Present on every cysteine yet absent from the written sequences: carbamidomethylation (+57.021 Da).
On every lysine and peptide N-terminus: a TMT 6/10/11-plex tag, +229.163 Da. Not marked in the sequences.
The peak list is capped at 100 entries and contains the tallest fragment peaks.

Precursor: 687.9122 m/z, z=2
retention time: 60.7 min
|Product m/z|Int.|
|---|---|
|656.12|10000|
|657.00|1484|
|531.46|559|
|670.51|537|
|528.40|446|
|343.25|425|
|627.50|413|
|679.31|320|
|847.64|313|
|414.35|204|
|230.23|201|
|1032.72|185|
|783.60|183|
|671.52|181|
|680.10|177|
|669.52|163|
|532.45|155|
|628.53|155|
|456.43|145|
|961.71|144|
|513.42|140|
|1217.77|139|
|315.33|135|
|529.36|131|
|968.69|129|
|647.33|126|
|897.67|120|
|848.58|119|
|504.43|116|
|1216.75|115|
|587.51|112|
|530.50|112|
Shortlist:
  IANPVM[Oxidation]QK, probability 0.90
Molecular formula: C55[13C]8H109N13[15N]2O16S | Mass error: -0.6 ppm | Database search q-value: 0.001 | Protein match: Inner membrane protein-like (Synpcc7942_1617, Q31MS2) | Location: 58-65 | Neutral mass: 1373.810 Da
Interpreted peaks: 504.43 -> y2, 847.64 -> y5, 343.25 -> b1, 414.35 -> b2, 528.40 -> b3, 529.36 -> b3 isotope, 848.58 -> y5 isotope

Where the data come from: Derived from Synechococcus elongatus PCC 7942 = FACHB-805. Sample conditions: strain: PCC 7942; time: dusk; extract: soluble supernatant fraction. The proteins had been digested by trypsin. Tandem mass spectra were obtained on Orbitrap Fusion Lumos by means of CID fragmentation. The fragment scans are low resolution (about ±0.5 m/z).